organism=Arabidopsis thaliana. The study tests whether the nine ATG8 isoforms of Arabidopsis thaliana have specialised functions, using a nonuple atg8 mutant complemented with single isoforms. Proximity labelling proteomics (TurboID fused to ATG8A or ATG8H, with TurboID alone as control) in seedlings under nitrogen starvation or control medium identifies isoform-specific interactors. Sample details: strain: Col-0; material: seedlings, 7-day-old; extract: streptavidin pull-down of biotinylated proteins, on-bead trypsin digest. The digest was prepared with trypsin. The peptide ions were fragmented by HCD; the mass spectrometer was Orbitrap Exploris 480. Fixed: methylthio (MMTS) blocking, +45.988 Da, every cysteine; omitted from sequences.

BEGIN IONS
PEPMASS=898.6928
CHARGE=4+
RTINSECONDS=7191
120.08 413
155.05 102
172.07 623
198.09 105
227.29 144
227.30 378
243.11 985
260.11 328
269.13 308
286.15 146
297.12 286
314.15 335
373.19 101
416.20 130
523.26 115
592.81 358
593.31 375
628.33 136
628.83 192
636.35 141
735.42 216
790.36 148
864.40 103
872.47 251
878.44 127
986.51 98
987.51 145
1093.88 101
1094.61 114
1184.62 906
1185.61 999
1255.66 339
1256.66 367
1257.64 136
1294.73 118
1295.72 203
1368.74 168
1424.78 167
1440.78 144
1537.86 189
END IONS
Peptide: GNAAFSSGDFTTAINHFTEAIALAPTNHVLFSNR
Confidence: fairly high
Elemental formula: C160H239N45O50; Calculated mass: 3590.7542 Da; Backbone bonds with an ion: 11 of 33; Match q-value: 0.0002
Marked peaks: 120.08 [imm(F)], 155.05 [b2-NH3], 172.07 [b2], 243.11 [b3], 286.15 [a4], 297.12 [b4-NH3], 314.15 [b4], 523.26 [y4], 592.81 [y10++], 628.33 [y11++], 636.35 [y5], 735.42 [y6], 872.47 [y7], 986.51 [y8], 1184.62 [y10], 1185.61 [y10 13C], 1255.66 [y11], 1256.66 [y11 13C], 1368.74 [y12]